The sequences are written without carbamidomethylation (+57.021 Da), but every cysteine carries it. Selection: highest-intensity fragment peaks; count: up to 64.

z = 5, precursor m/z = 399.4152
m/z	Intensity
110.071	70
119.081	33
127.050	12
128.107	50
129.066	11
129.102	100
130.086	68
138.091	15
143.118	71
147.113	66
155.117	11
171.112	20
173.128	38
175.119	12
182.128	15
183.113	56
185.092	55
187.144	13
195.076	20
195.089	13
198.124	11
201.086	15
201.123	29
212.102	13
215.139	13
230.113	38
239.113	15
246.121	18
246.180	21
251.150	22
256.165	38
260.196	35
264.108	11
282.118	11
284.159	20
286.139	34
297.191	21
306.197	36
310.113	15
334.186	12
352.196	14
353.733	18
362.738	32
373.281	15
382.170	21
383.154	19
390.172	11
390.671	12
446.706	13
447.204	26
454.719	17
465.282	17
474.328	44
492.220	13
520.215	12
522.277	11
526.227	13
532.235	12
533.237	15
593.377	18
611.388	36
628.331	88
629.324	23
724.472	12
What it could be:
1. VTQVDGHSSKNDIHTLLK picked at isotope +1 [probable]
Elemental formula: C85H142N26O29
Monoisotopic mass: 1991.0436 Da
Share of listed intensity explained: 49%
Protein: Eukaryotic translation elongation factor 1 epsilon-1 (EEF1E1, O43324)
Position in protein: 79-96
Organism: Homo sapiens
Measured neutral mass: 1992.040 Da (M+1 peak)
Explained peaks: 110.071 -> Imm-H; 129.102 -> y1-H2O; 130.086 -> y1-NH3; 147.113 -> y1; 173.128 -> a2; 183.113 -> b2-H2O; 187.144 -> y3 2+; 201.123 -> b2; 260.196 -> y2; 264.108 -> GHS-H2O internal; 282.118 -> GHS internal; 297.191 -> y5-H2O 2+; 306.197 -> y5 2+; 310.113 -> DGH internal; 334.186 -> IHT-H2O internal; 352.196 -> IHT internal; 353.733 -> y6-H2O 2+; 362.738 -> y6 2+; 373.281 -> y3; 447.204 -> b9-H2O 2+; 465.282 -> IHTL internal; 474.328 -> y4; 522.277 -> y14 3+; 593.377 -> y5-H2O; 611.388 -> y5; 724.472 -> y6

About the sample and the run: Sample from Homo sapiens. Proteins were digested with trypsin. Fragmentation | HCD.